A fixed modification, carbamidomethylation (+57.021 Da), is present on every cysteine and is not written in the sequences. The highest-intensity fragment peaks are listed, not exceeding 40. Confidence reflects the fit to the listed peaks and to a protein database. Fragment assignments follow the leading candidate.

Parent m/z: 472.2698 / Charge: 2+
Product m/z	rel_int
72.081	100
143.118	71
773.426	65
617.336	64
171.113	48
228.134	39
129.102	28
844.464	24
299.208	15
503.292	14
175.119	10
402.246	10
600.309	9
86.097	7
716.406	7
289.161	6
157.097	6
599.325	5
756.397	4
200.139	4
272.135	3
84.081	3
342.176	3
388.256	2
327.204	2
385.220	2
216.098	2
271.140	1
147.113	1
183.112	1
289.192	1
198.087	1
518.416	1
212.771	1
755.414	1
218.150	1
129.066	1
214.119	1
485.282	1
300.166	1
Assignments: imm. V = 72.081, imm. L/I = 86.097, int AG = 129.066, int GV-CO = 129.102, a(2) = 143.118, int GV = 157.097, b(2) = 171.113, y(1) = 175.119, int NT-H2O = 198.087, a(3) = 200.139, int VN = 214.119, int NT = 216.098, b(3) = 228.134, int GVN = 271.140, y(2)-NH3 = 272.135, y(2) = 289.161, a(4) = 299.208, y(5)-H2O²⁺ = 300.166, b(4) = 327.204, int AGVN = 342.176, y(3)-NH3 = 385.220, y(3) = 402.246, y(4)-H2O = 485.282, y(4) = 503.292, y(5)-H2O = 599.325, y(5)-NH3 = 600.309, y(5) = 617.336, y(6) = 716.406, y(7)-H2O = 755.414, y(7)-NH3 = 756.397, y(7) = 773.426, y(8) = 844.464
Sequence: VAGVNTLNR, secure, 99%
Mods: none
Molecular formula: C39H70N14O13
Share of listed intensity explained: 98%
Cleavages seen: 8 of 8
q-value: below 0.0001
Stretches of unproven order: none

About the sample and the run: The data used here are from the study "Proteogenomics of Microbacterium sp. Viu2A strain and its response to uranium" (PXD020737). The biological material was derived from Microbacterium sp. Experimental condition: strain: Viu2A. Protein digestion was performed with trypsin. Recorded on Q Exactive HF.